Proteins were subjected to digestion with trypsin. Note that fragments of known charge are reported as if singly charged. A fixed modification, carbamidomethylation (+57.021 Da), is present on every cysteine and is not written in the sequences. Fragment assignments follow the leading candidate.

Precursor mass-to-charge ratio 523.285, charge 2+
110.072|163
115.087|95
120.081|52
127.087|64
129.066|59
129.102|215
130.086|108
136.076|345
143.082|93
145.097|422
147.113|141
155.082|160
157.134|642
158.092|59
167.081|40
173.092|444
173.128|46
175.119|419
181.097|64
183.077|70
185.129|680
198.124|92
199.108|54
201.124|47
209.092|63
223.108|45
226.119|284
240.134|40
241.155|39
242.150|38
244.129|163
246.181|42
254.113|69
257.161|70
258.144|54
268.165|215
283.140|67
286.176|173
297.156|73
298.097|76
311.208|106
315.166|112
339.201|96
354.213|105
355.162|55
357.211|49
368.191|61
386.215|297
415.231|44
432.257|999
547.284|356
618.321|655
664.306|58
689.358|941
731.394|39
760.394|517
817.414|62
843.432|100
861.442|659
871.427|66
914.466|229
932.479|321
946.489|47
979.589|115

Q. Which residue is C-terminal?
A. The residue is arginine (R).

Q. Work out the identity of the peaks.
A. 175.119 = y1 +R | 432.257 = y4 +GTV | 547.284 = y5 +D | 618.321 = y6 +A | 689.358 = y7 +A | 760.394 = y8 +A | 861.442 = y9 +T | 932.479 = y10 +A | 185.129 = b2 +IA | 286.176 = b3 +T | 357.211 = b4 +A | 158.092 = y1-NH3 | 257.161 = y2-NH3 | 415.231 = y4-NH3 | 843.432 = y9-H2O | 914.466 = y10-H2O | 268.165 = b3-H2O | 339.201 = b4-H2O | 157.134 = a2 | 115.087 = AA-CO internal | 143.082 = AA internal | 145.097 = AT-CO internal | 155.082 = AT-H2O internal | 173.092 = AT internal | 173.128 = TV-CO internal | 201.124 = TV internal | 226.119 = ATA-H2O internal | 240.134 = GTV-H2O internal | 244.129 = ATA internal | 258.144 = GTV internal | 315.166 = ATAA internal

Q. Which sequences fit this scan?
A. IATAAADGTVR
Match probability: 99%

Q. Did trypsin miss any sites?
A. None.

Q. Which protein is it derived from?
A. SFRICE_024757 (SFRICE_024757, A0A2H1VQL1, Spodoptera frugiperda), residues 562 to 572; number of other genes with the same peptide: 1.

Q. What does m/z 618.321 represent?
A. At m/z 618.321: y6, corresponding to the last 6 residues (ADGTVR), charge 1+.